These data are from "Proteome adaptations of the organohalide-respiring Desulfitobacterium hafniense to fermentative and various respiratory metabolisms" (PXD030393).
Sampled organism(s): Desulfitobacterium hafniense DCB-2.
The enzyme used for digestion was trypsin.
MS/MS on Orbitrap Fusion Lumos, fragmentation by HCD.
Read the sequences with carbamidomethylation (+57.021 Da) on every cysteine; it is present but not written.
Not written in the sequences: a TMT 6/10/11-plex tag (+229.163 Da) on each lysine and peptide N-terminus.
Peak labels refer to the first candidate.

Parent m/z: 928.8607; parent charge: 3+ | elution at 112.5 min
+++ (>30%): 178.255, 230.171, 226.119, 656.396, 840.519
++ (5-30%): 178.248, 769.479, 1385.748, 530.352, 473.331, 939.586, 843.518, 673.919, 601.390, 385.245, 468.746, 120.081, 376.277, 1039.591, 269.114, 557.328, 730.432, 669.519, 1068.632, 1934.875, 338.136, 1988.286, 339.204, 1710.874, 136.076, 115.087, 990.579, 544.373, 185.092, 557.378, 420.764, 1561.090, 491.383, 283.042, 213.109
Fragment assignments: 376.277 is y1 +K; 473.331 is y2 +P; 530.352 is y3 +G; 601.390 is y4 +A; 730.432 is y5 +E; 843.518 is y6 +I; 990.579 is y7 +F; 557.328 is b4; 656.396 is b5 +V; 769.479 is b6 +L; 840.519 is b7 +A; 939.586 is b8 +V; 1068.632 is b9 +E; 1385.748 is b12 +TTD; 226.119 is internal AGP; 339.204 is internal PQI; 120.081 is F immonium; 230.171 is whole tag
Proposed peptides:
1) GQAAVLAVETTDPQIAFIEAGPK (prob. 0.99)
Modified residues: only the fixed ones | Molecular formula: C120[13C]8H208N28[15N]2O38 | Calculated monoisotopic mass: 2783.5475 Da | Precursor mass error: +4.6 ppm | Matched intensity: 54% | Measured neutral mass: 2783.560 Da | Residues the ladder does not order: G1-A4, T10-D12, P13-A16